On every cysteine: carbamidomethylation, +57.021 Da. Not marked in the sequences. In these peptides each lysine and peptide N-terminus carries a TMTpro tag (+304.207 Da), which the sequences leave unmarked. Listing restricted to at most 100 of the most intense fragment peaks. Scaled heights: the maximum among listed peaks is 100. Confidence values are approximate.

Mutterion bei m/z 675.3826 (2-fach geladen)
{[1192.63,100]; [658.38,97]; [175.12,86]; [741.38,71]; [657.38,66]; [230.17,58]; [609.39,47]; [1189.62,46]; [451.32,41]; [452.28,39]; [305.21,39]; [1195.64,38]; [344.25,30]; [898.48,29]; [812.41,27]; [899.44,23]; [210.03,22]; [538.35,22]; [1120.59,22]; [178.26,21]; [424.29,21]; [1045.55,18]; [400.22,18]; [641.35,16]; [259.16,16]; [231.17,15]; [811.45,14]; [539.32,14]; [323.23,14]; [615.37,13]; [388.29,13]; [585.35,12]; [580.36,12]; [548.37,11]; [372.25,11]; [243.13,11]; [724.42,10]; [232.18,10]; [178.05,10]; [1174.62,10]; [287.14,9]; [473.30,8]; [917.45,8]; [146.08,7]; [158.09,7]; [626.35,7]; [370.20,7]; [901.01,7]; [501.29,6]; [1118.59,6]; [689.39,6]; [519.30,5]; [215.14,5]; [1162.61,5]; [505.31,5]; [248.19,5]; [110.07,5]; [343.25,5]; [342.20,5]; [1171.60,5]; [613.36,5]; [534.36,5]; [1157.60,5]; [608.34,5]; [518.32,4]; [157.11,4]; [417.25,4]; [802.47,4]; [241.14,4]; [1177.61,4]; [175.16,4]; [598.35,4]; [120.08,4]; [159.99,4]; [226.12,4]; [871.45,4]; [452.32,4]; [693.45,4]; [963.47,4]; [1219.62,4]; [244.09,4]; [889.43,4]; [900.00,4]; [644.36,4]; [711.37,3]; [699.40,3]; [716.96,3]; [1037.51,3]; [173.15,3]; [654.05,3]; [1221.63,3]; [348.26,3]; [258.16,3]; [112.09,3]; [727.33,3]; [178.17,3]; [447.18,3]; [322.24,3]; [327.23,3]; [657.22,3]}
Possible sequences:
- FSSDASK	0.99
Molecular formula: C47[13C]14H98N10[15N]4O19; Precursor mass error: +1.7 ppm; Share of listed intensity explained: 29%; Bond coverage: 6 of 6; From protein: Filamin-C (Flnc, Q8VHX6); Location: 2632-2638; Protein's organism: Mus musculus; Measured neutral mass: 1348.751 Da; Order not shown by the fragments: none
Ion assignments:
120.08 imm F
305.21 tag ion
424.29 a1
451.32 y1
452.28 b1
538.35 y2
539.32 b2
598.35 a3
608.34 b3-H2O
609.39 y3
626.35 b3
724.42 y4
741.38 b4
811.45 y5
812.41 b5
871.45 a6
898.48 y6
899.44 b6

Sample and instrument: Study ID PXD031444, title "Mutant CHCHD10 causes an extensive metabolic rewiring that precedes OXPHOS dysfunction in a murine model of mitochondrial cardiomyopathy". The sample was taken from Mus musculus. Sample conditions: material: heart. Digestion enzyme: trypsin. Fragment spectra were generated by HCD and measured on Orbitrap Fusion Lumos.